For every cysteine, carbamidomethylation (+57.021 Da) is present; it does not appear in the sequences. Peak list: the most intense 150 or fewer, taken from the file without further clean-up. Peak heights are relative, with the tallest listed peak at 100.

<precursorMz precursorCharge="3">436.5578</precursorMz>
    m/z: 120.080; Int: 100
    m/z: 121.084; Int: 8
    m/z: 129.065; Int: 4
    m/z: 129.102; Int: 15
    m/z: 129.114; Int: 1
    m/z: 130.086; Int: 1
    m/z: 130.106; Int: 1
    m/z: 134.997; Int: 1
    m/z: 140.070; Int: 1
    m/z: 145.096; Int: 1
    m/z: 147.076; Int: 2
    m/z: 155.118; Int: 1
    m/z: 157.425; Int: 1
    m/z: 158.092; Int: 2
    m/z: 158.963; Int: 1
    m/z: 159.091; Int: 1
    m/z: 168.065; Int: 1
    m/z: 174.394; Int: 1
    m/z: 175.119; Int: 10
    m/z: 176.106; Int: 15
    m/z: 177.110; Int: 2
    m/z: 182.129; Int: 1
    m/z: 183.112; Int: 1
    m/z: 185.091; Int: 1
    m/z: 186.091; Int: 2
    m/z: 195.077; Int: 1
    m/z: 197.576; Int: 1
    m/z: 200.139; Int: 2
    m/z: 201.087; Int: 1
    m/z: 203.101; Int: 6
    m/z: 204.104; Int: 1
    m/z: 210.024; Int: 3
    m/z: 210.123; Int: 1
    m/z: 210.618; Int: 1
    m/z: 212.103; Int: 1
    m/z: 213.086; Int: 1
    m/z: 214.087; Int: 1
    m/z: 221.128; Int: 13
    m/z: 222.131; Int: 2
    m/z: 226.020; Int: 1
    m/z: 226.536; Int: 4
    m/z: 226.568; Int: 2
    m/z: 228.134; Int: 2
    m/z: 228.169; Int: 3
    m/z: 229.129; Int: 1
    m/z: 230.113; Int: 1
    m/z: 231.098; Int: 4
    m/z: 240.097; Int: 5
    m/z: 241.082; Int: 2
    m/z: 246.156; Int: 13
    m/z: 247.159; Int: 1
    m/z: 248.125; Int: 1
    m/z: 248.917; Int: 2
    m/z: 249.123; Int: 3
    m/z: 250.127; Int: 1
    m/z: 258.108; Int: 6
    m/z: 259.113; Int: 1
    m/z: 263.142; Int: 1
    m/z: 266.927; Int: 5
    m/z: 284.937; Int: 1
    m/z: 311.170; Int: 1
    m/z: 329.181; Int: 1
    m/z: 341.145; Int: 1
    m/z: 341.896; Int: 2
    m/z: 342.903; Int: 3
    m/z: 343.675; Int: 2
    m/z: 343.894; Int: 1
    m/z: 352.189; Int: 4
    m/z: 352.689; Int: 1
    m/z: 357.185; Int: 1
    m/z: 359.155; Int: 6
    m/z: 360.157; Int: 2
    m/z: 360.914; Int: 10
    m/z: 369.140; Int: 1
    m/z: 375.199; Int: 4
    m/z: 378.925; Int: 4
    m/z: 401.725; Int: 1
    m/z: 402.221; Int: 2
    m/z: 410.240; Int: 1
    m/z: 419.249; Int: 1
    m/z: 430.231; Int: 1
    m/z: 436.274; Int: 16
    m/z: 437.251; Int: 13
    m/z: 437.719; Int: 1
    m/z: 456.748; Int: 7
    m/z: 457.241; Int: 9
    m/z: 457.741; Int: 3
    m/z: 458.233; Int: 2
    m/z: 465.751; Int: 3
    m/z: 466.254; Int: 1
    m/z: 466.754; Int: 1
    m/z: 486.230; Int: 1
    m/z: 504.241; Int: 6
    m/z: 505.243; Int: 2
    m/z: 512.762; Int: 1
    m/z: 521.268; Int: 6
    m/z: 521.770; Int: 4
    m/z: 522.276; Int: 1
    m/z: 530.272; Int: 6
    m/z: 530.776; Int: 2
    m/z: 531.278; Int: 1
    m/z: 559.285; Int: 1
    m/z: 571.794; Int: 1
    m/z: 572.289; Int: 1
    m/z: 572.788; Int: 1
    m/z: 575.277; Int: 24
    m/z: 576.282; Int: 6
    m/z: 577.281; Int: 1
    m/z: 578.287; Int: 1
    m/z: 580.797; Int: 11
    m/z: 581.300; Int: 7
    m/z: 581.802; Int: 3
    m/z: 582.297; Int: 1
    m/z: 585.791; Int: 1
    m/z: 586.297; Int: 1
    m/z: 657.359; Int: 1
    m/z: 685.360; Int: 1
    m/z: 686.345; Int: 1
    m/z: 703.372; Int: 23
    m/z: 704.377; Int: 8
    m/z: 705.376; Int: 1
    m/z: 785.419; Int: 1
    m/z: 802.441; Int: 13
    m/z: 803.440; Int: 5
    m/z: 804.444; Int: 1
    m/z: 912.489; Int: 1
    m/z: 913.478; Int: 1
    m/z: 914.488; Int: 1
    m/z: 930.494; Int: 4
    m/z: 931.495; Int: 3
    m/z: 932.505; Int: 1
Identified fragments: 120.080 is immonium F | 121.084 is immonium F 13C | 129.114 is immonium R | 158.092 is y1-NH3+ | 175.119 is y1+ | 200.139 is internal KA | 201.087 is internal AE | 203.101 is internal TE-CO | 204.104 is internal TE-CO 13C | 213.086 is internal TE-H2O | 221.128 is a2+ | 222.131 is a2+ 13C | 228.134 is internal QV | 228.169 is internal VK | 229.129 is y2-NH3+ | 230.113 is internal EQ-CO | 231.098 is internal TE | 240.097 is internal EQ-H2O | 246.156 is y2+ | 247.159 is y2+ 13C | 249.123 is b2+ | 250.127 is b2+ 13C | 258.108 is internal EQ | 259.113 is internal EQ 13C | 311.170 is internal KAE-H2O | 329.181 is internal KAE | 341.145 is internal TEQ-H2O | 343.675 is y6-NH3++ | 352.189 is y6++ | 352.689 is y6++ 13C | 357.185 is y3-H2O+ | 359.155 is internal TEQ | 360.157 is internal TEQ 13C | 375.199 is y3+ | 401.725 is y7++ | 456.748 is y8-H2O++ | 457.241 is y8-NH3++ | 457.741 is y8-NH3++ 13C | 458.233 is b8-H2O++ | 465.751 is y8++ | 466.254 is y8++ 13C | 466.754 is y8++ 13C2 | 486.230 is y4-H2O+ | 504.241 is y4+ | 505.243 is y4+ 13C | 521.268 is y9-H2O++ | 521.770 is y9-H2O++ 13C | 522.276 is y9-H2O++ 13C2 | 530.272 is y9++ | 530.776 is y9++ 13C | 531.278 is y9++ 13C2 | 571.794 is y10-H2O++ | 575.277 is y5+ | 576.282 is y5+ 13C | 577.281 is y5+ 13C2 | 578.287 is y5+ 13C3 | 580.797 is y10++ | 581.300 is y10++ 13C | 581.802 is y10++ 13C2 | 685.360 is y6-H2O+ | 686.345 is y6-NH3+ | 703.372 is y6+ | 704.377 is y6+ 13C | 705.376 is y6+ 13C2 | 785.419 is y7-NH3+ | 802.441 is y7+ | 803.440 is y7+ 13C | 804.444 is y7+ 13C2 | 912.489 is y8-H2O+ | 913.478 is y8-NH3+ | 914.488 is y8-NH3+ 13C | 930.494 is y8+ | 931.495 is y8+ 13C | 932.505 is y8+ 13C2
Match: FTEQVKAEEAR
P(correct): 99%
Other contenders: none
Modified residues: none
Precursor error: -0.1 ppm
Explained intensity: 73%
Bonds covered: 10 of 10
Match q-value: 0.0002
Neutral mass: 1306.652 Da

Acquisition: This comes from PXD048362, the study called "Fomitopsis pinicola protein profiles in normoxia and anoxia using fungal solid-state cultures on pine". The sample derives from Fomitopsis pinicola. The enzyme used for digestion was trypsin. MS/MS acquired on Orbitrap Exploris 480.